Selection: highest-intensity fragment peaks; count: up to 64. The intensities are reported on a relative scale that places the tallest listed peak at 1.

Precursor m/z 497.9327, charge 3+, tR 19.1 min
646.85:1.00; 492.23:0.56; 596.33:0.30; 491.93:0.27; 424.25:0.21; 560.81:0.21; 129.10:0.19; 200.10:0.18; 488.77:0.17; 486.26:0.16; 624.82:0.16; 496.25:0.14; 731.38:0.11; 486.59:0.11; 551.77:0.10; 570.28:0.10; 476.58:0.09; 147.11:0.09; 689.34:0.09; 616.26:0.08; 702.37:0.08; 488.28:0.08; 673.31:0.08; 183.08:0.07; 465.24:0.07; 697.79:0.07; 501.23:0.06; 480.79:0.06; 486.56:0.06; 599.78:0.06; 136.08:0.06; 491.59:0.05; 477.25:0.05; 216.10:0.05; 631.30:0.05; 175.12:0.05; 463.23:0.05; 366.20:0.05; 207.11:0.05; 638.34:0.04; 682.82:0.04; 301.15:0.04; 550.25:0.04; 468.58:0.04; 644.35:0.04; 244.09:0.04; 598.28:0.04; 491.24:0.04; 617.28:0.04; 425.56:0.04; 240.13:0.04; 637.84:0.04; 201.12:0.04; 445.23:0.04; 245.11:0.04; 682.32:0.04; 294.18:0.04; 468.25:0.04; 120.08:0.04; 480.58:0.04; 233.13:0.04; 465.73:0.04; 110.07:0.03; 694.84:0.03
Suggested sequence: AQTAC[+57.0215]LPPPRPQR
P(correct): 99%
Precursor mass error: -0.9 ppm | Observed mass: 1490.776 Da | Residues the ladder does not order: A1-Q2, P7-Q12
What each peak is: 175.12: y1; 183.08: b2-NH3; 200.10: b2; 301.15: b3; 424.25: y7++; 480.79: y8++; 491.93: precursor-H2O+++; 560.81: y9++; 596.33: y10++; 637.84: y11-H2O++; 638.34: y11-NH3++; 646.85: y11++; 702.37: y12-NH3++

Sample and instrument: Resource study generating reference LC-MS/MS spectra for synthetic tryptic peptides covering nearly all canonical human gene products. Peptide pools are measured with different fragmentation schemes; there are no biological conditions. The method of fragmentation was HCD. Sample: chemically synthesised peptides.